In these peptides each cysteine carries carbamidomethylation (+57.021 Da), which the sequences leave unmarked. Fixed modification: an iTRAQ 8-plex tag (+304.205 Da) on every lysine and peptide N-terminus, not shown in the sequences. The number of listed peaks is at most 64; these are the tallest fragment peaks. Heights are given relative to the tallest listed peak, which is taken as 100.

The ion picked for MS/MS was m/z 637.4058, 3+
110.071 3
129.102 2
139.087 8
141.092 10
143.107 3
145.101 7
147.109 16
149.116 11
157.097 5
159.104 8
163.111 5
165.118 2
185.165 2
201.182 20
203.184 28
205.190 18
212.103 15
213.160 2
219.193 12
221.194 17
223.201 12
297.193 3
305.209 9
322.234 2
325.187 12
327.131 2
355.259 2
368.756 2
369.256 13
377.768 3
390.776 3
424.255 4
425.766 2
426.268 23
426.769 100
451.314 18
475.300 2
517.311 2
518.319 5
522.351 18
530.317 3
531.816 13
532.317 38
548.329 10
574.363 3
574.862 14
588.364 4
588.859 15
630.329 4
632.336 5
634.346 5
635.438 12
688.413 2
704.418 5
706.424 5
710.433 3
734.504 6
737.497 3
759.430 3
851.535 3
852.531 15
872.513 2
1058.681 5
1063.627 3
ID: KDPNIVIAK
Est. probability: 0.99
Next best: none in contention
Elemental formula: C66[13C]21H152N21[15N]3O22
Bonds covered: 8 of 8
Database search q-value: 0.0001
Observed mass: 1909.196 Da
Order taken from the database: none
Peaks accounted for: 451.314: y1, 522.351: y2, 635.438: y3, 734.504: y4, 1058.681: y7, 737.497: b1, 369.256: b1^2, 852.531: b2, 426.769: b2^2, 475.300: b3^2, 1063.627: b4, 532.317: b4^2, 588.859: b5^2, 185.165: int. IV-28, 212.103: int. PN, 213.160: int. IV, 325.187: int. PNI, 424.255: int. PNIV, 305.209: cleaved tag

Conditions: organism=Capra hircus. Conditions of this sample: strain: Anhui white goat; material: ovary; itraq mix: prepubertal and pubertal ovaries. Digestion protease: trypsin. Instrument | Q Exactive HF.